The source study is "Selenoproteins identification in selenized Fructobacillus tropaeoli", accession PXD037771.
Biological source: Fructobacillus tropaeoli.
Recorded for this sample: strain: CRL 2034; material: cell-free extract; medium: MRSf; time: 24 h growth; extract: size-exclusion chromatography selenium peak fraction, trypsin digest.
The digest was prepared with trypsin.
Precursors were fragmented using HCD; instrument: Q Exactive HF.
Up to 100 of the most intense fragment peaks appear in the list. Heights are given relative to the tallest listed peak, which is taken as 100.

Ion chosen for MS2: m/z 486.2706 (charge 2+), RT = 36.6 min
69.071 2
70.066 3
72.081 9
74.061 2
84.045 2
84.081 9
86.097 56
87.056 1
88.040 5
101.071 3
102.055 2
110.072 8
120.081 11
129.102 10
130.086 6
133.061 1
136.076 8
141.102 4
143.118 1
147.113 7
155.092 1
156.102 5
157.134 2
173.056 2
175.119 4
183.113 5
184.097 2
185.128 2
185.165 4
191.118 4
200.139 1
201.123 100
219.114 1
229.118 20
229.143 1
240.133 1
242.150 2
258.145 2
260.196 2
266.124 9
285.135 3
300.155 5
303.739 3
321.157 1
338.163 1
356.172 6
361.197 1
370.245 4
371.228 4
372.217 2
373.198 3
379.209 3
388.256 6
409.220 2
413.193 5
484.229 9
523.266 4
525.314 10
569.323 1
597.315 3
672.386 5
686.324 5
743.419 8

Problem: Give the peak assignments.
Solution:
- immonium Q-NH3, 84.045
- immonium K-NH3, 84.081
- immonium L/I, 86.097
- a1, 88.040
- immonium Q, 101.071
- immonium H, 110.072
- immonium F, 120.081
- y1-H2O, 129.102
- y1-NH3, 130.086
- y1, 147.113
- internal-IA-CO, 157.134
- internal-IA, 185.128
- internal-AF-CO, 191.118
- a2, 201.123
- internal-AF, 219.114
- b2, 229.118
- internal-QL, 242.150
- y2, 260.196
- internal-HQ, 266.124
- internal-FH, 285.135
- b3, 300.155
- internal-AFH, 356.172
- y3-H2O, 370.245
- y3-NH3, 371.228
- y6^2, 372.217
- internal-HQL, 379.209
- y3, 388.256
- internal-FHQ, 413.193
- internal-AFHQ, 484.229
- y4, 525.314
- y5, 672.386
- y6, 743.419

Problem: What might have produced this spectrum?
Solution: DIAFHQLK, probability 0.99

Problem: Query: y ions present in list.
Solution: y1, y2, y3, y4, y5 and y6.

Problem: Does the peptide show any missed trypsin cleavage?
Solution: Missed sites: 0.

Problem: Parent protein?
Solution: Valine--tRNA ligase (valS, A0A3F3H013), residues 4 to 11.

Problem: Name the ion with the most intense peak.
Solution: The m/z 201.123 peak is a2, meaning the first 2 residues (DI), charge 1+, minus CO.